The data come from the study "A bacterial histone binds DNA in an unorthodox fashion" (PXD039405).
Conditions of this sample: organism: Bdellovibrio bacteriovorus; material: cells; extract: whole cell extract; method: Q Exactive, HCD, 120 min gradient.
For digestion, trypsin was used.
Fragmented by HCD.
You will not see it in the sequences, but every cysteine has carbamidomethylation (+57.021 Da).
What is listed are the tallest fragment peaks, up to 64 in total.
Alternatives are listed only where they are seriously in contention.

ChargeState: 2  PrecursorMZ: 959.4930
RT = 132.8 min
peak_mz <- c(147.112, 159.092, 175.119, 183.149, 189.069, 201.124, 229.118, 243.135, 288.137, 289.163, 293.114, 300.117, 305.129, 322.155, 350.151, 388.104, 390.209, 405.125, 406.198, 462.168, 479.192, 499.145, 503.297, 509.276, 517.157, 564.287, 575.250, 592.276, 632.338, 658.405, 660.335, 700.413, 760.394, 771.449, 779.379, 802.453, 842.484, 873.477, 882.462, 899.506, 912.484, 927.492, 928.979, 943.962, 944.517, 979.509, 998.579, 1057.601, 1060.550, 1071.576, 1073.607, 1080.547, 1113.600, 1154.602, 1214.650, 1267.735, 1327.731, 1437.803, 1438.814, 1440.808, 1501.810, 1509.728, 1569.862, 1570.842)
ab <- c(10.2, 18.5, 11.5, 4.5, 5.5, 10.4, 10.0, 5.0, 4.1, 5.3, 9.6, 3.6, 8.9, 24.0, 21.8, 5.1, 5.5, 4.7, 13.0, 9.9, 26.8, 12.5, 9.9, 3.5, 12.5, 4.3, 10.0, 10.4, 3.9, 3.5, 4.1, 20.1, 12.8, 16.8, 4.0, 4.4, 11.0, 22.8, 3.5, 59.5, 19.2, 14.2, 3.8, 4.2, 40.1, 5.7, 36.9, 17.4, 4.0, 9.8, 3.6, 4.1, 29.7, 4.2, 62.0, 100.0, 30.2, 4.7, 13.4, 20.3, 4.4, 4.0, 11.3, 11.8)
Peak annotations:
| m/z | ion |
|---|---|
| 175.119 | y1+ |
| 289.163 | y3+ |
| 390.209 | y4+ |
| 503.297 | y5+ |
| 632.338 | y6+ |
| 760.394 | y7+ |
| 873.477 | y8+ |
| 944.517 | y9+ |
| 1057.601 | y10+ |
| 1267.735 | y12+ |
| 1501.810 | y14+ |
| 189.069 | b2+ |
| 288.137 | b3+ |
| 927.492 | y9-NH3+ |
| 1437.803 | y14-CH4SO+ |
Ranking:
1) GMVESM(+15.99)PLLALQELTGGR | 0.99
PTMs: oxidation on M6
Elemental formula: C81H140N22O27S2
Theoretical neutral mass: 1916.9700 Da
Share of listed intensity explained: 29%
Backbone bonds with an ion: 13 of 17
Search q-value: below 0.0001
Protein: Electron transfer flavoprotein-ubiquinone oxidoreductase (etf-QO, Q6MPB3)
Location: 415-432
Taxon: Bdellovibrio bacteriovorus